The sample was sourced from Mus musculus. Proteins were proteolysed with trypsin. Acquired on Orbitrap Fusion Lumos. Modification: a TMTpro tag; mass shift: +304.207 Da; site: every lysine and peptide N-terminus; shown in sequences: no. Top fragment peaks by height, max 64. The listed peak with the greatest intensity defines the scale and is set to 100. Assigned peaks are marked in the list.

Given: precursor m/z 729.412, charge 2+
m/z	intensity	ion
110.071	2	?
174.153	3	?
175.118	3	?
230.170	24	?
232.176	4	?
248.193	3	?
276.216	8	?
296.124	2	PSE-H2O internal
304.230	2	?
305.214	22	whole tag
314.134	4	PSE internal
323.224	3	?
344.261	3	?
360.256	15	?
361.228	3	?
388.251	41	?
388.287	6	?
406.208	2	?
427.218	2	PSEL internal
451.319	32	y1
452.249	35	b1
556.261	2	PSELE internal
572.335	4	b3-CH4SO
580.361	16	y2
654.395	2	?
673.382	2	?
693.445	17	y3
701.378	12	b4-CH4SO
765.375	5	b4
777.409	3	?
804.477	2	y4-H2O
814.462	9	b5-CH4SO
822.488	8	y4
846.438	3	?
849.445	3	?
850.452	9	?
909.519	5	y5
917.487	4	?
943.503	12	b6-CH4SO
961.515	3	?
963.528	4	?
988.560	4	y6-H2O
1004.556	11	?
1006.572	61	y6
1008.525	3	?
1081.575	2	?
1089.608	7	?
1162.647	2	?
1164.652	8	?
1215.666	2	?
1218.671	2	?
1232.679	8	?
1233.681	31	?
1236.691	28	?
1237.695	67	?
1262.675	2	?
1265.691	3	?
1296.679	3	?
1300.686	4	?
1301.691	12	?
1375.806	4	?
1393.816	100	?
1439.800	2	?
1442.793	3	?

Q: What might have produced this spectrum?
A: M(+15.99)PSELEK
How sure: 99%

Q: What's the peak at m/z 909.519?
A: Ion y5 is the peak at m/z 909.519: the last 5 residues (SELEK), charge 1+.

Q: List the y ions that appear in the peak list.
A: y1, y2, y3, y4, y5 and y6.